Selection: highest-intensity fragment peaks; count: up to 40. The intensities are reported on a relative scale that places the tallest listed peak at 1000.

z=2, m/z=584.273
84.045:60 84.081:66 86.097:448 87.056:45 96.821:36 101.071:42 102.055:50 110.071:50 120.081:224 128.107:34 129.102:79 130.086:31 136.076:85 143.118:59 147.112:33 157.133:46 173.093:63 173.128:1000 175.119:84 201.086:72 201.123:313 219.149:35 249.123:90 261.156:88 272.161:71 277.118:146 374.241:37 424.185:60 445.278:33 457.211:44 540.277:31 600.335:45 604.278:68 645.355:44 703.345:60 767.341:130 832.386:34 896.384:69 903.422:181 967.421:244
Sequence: SIAEYFM[Oxidation]YK
Confidence in the match: 0.99
Theoretical neutral mass: 1166.5318 Da
Cleavages seen: 6 of 8
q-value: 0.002
Measured neutral mass: 1166.531 Da
Order not shown by the fragments: S1-I2, M7-Y8
Peak identities: Imm-E-H2O = 84.045 | Imm-K-NH3 = 84.081 | Imm-L/I = 86.097 | Imm-E = 102.055 | Imm-F = 120.081 | y_1-H2O = 129.102 | y_1-NH3 = 130.086 | Imm-Y = 136.076 | y_1 = 147.112 | internal AE-CO = 173.093 | a_2 = 173.128 | internal AE = 201.086 | b_2 = 201.123 | b_3 = 272.161 | y_3 = 457.211 | y_4-CH4SO = 540.277 | y_4 = 604.278 | y_5-CH4SO = 703.345 | y_5 = 767.341 | y_6-CH4SO = 832.386 | y_6 = 896.384 | y_7-CH4SO = 903.422 | y_7 = 967.421

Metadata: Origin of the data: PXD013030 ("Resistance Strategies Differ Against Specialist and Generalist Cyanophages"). Recorded for this sample: organism: Synechococcus; treatment: uninfected. The proteins underwent trypsin digestion. Spectra were recorded on Q Exactive using HCD fragmentation.